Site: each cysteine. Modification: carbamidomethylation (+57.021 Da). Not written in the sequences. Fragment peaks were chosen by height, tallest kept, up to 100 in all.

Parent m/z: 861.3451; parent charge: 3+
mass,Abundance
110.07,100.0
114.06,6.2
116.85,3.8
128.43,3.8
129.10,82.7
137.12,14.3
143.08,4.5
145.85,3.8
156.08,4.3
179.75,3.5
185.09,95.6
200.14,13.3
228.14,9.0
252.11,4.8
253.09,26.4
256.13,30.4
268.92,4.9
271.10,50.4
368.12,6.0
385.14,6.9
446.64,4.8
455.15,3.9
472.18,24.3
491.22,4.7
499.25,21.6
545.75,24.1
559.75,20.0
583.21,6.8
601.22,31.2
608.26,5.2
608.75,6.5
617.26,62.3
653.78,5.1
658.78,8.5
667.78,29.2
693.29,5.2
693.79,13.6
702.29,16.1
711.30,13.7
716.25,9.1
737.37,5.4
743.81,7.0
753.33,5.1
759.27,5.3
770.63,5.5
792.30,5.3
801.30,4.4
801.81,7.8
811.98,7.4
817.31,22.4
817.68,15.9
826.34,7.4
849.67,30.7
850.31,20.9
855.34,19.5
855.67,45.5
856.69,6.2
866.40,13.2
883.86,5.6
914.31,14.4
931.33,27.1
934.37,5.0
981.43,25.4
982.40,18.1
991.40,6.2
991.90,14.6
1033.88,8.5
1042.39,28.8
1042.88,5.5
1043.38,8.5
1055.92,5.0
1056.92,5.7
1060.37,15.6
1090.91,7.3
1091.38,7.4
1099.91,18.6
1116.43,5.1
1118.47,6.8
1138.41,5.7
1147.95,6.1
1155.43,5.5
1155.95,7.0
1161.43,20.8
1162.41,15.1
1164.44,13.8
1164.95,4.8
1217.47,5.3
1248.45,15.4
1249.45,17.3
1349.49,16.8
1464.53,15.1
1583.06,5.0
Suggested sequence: [Acetyl]-AAAKDTHEDHDTSTENTDESNHD (very strong, 99%)
Mods: acetylation on the N-terminus; Elemental formula: C100H148N32O49; Mass error: +2.4 ppm; Bond coverage: 19 of 22; Taxon: Homo sapiens; Precursor neutral mass: 2581.013 Da; Residues the ladder does not order: T6-H7, N16-T17, H22-D23
Assigned peaks: y2 (271.10), y3 (385.14), y4 (472.18), y5 (601.22), y6 (716.25), y8 (931.33), y9 (1060.37), y10 (1161.43), y11 (1248.45), y12 (1349.49), y13 (1464.53), y14++ (801.30), y18++ (1042.39), y19++ (1099.91), b1 (114.06), b2 (185.09), b3 (256.13), b5 (499.25), b7 (737.37), b8 (866.40), b9 (981.43), b9++ (491.22), b10 (1118.47), b10++ (559.75), b11++ (617.26), b12++ (667.78), b13++ (711.30), b15++ (826.34), b18++ (991.40), b19++ (1055.92), y2-H2O (253.09), y3-NH3 (368.12), y4-NH3 (455.15), y5-H2O (583.21), y8-NH3 (914.31), y14-H2O++ (792.30), y15-NH3++ (850.31), y18-NH3++ (1033.88), y19-NH3++ (1091.38), y20-NH3++ (1155.43), b11-H2O++ (608.26), b11-NH3++ (608.75), b12-H2O++ (658.78), b13-H2O++ (702.29), b18-H2O++ (982.40), b20-NH3++ (1090.91), b21-NH3++ (1147.95), a3 (228.14), parent-H2O+++ (855.34), parent-NH3+++ (855.67), int AA (143.08), int AK (200.14), int NH (252.11), imm. H (110.07), y14++ isotope (801.81), b18++ isotope (991.90), y11 isotope (1249.45)

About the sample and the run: The sample comes from Homo sapiens. Sample details: material: cell lysate; method: SILAC, Q Exactive; silac pair: MCF-10A vs MCF-7. Spectra were acquired by HCD fragmentation.